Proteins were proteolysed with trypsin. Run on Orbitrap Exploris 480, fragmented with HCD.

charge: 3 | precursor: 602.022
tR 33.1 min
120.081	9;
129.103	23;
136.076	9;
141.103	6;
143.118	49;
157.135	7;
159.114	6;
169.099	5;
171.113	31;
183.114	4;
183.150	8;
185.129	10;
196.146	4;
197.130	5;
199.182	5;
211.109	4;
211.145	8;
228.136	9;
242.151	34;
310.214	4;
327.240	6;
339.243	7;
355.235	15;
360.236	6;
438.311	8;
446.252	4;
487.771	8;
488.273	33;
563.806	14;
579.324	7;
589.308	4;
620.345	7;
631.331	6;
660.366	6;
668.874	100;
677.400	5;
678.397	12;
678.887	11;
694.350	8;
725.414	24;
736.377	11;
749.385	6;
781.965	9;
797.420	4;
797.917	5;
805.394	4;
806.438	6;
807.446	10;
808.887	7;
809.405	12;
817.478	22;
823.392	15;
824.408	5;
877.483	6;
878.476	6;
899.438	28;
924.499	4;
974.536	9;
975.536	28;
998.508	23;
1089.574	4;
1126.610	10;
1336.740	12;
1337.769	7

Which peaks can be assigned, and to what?
360.236 [y3 +RGK]; 589.308 [y5 +ND]; 736.377 [y6 +F]; 899.438 [y7 +Y]; 998.508 [y8 +V]; 1126.610 [y9 +K]; 563.806 [y9^2]; 620.345 [y10^2 +L]; 1336.740 [y11 +P]; 668.874 [y11^2]; 725.414 [y12^2 +I]; 781.965 [y13^2 +L]; 817.478 [y14^2 +A]; 171.113 [b2 +GL]; 242.151 [b3 +A]; 355.235 [b4 +L]; 129.103 [y1-H2O]; 660.366 [y11-NH3^2]; 143.118 [a2]; 327.240 [a4]; 157.135 [int(LA-CO)]; 183.150 [int(IP-CO)]; 185.129 [int(LA)]; 211.145 [int(IP)]; 438.311 [int(PLKV)]; 120.081 [immonium F]; 136.076 [immonium Y]

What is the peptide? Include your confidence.
GLALIPLKVYFNDRGK (confidence 0.99)

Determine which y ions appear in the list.
y3, y5, y6, y7, y8, y9, y10, y11, y12, y13 and y14.